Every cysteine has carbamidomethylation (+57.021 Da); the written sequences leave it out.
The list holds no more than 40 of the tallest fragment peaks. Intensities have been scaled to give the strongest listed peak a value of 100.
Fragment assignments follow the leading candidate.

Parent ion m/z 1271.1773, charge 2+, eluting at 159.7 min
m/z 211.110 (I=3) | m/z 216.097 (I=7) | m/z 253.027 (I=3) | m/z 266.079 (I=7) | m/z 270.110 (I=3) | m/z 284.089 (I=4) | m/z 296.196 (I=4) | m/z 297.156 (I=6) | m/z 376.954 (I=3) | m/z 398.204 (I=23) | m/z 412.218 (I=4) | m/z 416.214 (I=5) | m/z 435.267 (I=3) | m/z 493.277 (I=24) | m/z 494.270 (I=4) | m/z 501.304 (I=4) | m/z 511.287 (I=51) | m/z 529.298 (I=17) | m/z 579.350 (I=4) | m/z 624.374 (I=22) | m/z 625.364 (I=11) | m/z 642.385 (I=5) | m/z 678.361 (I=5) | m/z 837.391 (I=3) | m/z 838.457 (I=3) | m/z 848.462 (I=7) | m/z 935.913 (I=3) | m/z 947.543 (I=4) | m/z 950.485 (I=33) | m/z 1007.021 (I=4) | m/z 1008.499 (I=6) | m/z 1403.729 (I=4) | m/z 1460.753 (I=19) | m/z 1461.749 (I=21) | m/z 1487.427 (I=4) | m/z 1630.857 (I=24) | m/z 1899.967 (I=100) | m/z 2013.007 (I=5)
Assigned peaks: 216.097 is b2; 270.110 is internal PGD; 297.156 is b3-H2O; 398.204 is b4-H2O; 416.214 is b4; 435.267 is y3; 501.304 is a5; 511.287 is b5-H2O; 529.298 is b5; 624.374 is b6-H2O; 625.364 is b6-NH3; 642.385 is b6; 678.361 is y5; 848.462 is y7; 947.543 is y8; 950.485 is y18++; 1007.021 is y19++; 1403.729 is y12; 1460.753 is y13; 1461.749 is y13 M+1; 1630.857 is y15; 1899.967 is y18
Best match: NTVTLIPGDGIGPEMVVAVQDIFR
Certainty: good
Formula: C113H185N29O35S | Error: +3.6 ppm | Bond coverage: 11 of 23 | Order taken from the database: N1-T2, V3-T4, P7-D9, G10-I11, P13-V16, A18-V19, Q20-D21, I22-R24

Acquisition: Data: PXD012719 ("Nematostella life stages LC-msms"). The biological material was derived from Nematostella vectensis. Digestion enzyme: trypsin. Spectra were recorded on Q Exactive using HCD fragmentation.